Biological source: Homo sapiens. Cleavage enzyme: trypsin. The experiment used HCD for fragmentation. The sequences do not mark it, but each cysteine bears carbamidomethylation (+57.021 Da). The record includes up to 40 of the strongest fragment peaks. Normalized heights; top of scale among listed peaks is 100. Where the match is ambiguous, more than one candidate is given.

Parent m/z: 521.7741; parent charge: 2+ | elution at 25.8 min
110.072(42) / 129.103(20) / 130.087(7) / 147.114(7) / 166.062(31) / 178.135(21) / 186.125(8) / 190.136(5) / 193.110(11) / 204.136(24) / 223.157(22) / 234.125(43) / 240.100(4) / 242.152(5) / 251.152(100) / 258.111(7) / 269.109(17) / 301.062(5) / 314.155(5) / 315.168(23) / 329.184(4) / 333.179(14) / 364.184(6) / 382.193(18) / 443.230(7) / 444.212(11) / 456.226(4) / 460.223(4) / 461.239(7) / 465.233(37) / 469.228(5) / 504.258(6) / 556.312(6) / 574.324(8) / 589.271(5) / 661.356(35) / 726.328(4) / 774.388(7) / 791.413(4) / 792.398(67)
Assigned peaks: 110.072: immonium H, 129.103: y1-H2O, 130.087: y1-NH3, 147.114: y1, 186.125: y2-H2O, 204.136: y2, 223.157: a2, 242.152: internal LQ, 251.152: b2, 258.111: internal QQ(deam), 269.109: internal HM, 315.168: y3-H2O, 329.184: internal SLQ, 333.179: y3, 364.184: b3-H2O, 382.193: b3, 443.230: y4-H2O, 444.212: y4-NH3, 456.226: y8-H2O(2+), 460.223: internal MSLQ, 461.239: y4, 465.233: y8(2+), 469.228: b4, 574.324: y5, 661.356: y6, 774.388: y7-H2O, 792.398: y7
What it could be:
#1 LHMSLQQ(deam)GK (0.98)
PTMs: deamidation on Q7
Monoisotopic mass: 1041.5277 Da
Precursor error: +5.7 ppm
Intensity explained: 77%
Protein's organism: Homo sapiens
Order not fixed by the main ion series: none